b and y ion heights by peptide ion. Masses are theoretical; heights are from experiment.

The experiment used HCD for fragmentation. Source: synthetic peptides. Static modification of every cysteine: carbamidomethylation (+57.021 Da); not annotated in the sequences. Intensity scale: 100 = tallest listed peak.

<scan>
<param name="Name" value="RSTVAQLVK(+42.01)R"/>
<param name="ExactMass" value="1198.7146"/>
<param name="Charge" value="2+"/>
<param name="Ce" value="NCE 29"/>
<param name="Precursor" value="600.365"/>
<msms>
<ion mz="175.119" intensity="100" assignment="y1"/>
<ion mz="322.180" intensity="4" assignment="b6^2"/>
<ion mz="345.224" intensity="5" assignment="y2"/>
<ion mz="378.722" intensity="6" assignment="b7^2"/>
<ion mz="444.257" intensity="4" assignment="b4"/>
<ion mz="513.309" intensity="6" assignment="b9^2"/>
<ion mz="515.294" intensity="6" assignment="b5"/>
<ion mz="557.377" intensity="11" assignment="y4"/>
<ion mz="643.352" intensity="27" assignment="b6"/>
<ion mz="685.436" intensity="11" assignment="y5"/>
<ion mz="756.436" intensity="49" assignment="b7"/>
<ion mz="855.505" intensity="94" assignment="b8"/>
<ion mz="956.589" intensity="19" assignment="y8"/>
<ion mz="1025.610" intensity="74" assignment="b9"/>
<ion mz="1043.621" intensity="70" assignment="y9"/>
</msms>
</scan>

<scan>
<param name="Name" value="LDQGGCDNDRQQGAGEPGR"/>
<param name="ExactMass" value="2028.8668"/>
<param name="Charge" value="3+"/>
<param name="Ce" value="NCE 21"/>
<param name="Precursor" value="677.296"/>
<msms>
<ion mz="229.118" intensity="16" assignment="b2"/>
<ion mz="329.193" intensity="16" assignment="y3"/>
<ion mz="357.177" intensity="22" assignment="b3"/>
<ion mz="414.198" intensity="9" assignment="b4"/>
<ion mz="515.257" intensity="12" assignment="y5"/>
<ion mz="528.271" intensity="12" assignment="y10^2"/>
<ion mz="585.784" intensity="6" assignment="y11^2"/>
<ion mz="586.294" intensity="9" assignment="y6"/>
<ion mz="630.257" intensity="6" assignment="b11^2"/>
<ion mz="631.250" intensity="3" assignment="b6"/>
<ion mz="642.806" intensity="16" assignment="y12^2"/>
<ion mz="643.316" intensity="34" assignment="y7"/>
<ion mz="694.286" intensity="25" assignment="b12^2"/>
<ion mz="700.319" intensity="16" assignment="y13^2"/>
<ion mz="722.797" intensity="3" assignment="b13^2"/>
<ion mz="758.316" intensity="9" assignment="b14^2"/>
<ion mz="771.374" intensity="6" assignment="y8"/>
<ion mz="780.334" intensity="16" assignment="y14^2"/>
<ion mz="808.845" intensity="34" assignment="y15^2"/>
<ion mz="837.356" intensity="100" assignment="y16^2"/>
<ion mz="851.348" intensity="9" assignment="b16^2"/>
<ion mz="901.385" intensity="25" assignment="y17^2"/>
<ion mz="958.899" intensity="19" assignment="y18^2"/>
</msms>
</scan>

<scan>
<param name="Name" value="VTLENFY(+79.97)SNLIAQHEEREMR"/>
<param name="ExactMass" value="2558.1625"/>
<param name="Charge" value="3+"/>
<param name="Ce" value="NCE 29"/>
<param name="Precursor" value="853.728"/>
<msms>
<ion mz="175.119" intensity="8" assignment="y1"/>
<ion mz="201.123" intensity="36" assignment="b2"/>
<ion mz="306.159" intensity="13" assignment="y2"/>
<ion mz="314.207" intensity="3" assignment="b3"/>
<ion mz="425.198" intensity="2" assignment="y6^2"/>
<ion mz="435.202" intensity="3" assignment="y3"/>
<ion mz="443.250" intensity="10" assignment="b4"/>
<ion mz="557.293" intensity="4" assignment="b5"/>
<ion mz="557.757" intensity="6" assignment="y8^2"/>
<ion mz="591.303" intensity="4" assignment="y4"/>
<ion mz="593.275" intensity="26" assignment="y9^2"/>
<ion mz="649.817" intensity="17" assignment="y10^2"/>
<ion mz="704.361" intensity="3" assignment="b6"/>
<ion mz="706.359" intensity="10" assignment="y11^2"/>
<ion mz="720.346" intensity="4" assignment="y5"/>
<ion mz="763.381" intensity="12" assignment="y12^2"/>
<ion mz="806.897" intensity="45" assignment="y13^2"/>
<ion mz="928.411" intensity="76" assignment="y14^2"/>
<ion mz="986.447" intensity="5" assignment="y7"/>
<ion mz="1001.946" intensity="59" assignment="y15^2"/>
<ion mz="1058.967" intensity="100" assignment="y16^2"/>
<ion mz="1114.506" intensity="37" assignment="y8"/>
<ion mz="1123.488" intensity="49" assignment="y17^2"/>
<ion mz="1180.031" intensity="40" assignment="y18^2"/>
<ion mz="1185.543" intensity="5" assignment="y9"/>
<ion mz="1230.554" intensity="8" assignment="y19^2"/>
</msms>
</scan>

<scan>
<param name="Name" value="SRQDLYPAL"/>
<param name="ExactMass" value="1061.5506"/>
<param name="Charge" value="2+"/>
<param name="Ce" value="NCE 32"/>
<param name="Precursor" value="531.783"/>
<msms>
<ion mz="132.102" intensity="7" assignment="y1"/>
<ion mz="203.139" intensity="5" assignment="y2"/>
<ion mz="244.140" intensity="2" assignment="b2"/>
<ion mz="300.192" intensity="48" assignment="y3"/>
<ion mz="300.659" intensity="1" assignment="b5^2"/>
<ion mz="382.190" intensity="1" assignment="b6^2"/>
<ion mz="430.717" intensity="3" assignment="b7^2"/>
<ion mz="463.255" intensity="2" assignment="y4"/>
<ion mz="487.226" intensity="20" assignment="b4"/>
<ion mz="600.310" intensity="37" assignment="b5"/>
<ion mz="763.373" intensity="100" assignment="b6"/>
<ion mz="931.463" intensity="13" assignment="b8"/>
</msms>
</scan>

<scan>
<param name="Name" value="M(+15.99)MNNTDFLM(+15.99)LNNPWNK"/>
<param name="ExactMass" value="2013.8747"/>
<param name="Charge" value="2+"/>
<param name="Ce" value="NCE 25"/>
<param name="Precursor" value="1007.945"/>
<msms>
<ion mz="147.113" intensity="7" assignment="y1"/>
<ion mz="261.156" intensity="13" assignment="y2"/>
<ion mz="279.083" intensity="10" assignment="b2"/>
<ion mz="393.126" intensity="9" assignment="b3"/>
<ion mz="544.288" intensity="100" assignment="y4"/>
<ion mz="658.331" intensity="18" assignment="y5"/>
<ion mz="723.244" intensity="13" assignment="b6"/>
<ion mz="772.374" intensity="45" assignment="y6"/>
<ion mz="868.907" intensity="13" assignment="y14^2"/>
<ion mz="885.458" intensity="31" assignment="y7"/>
<ion mz="1032.493" intensity="48" assignment="y8"/>
<ion mz="1145.577" intensity="42" assignment="y9"/>
<ion mz="1292.646" intensity="34" assignment="y10"/>
<ion mz="1407.673" intensity="37" assignment="y11"/>
<ion mz="1471.601" intensity="13" assignment="b12"/>
<ion mz="1508.720" intensity="18" assignment="y12"/>
</msms>
</scan>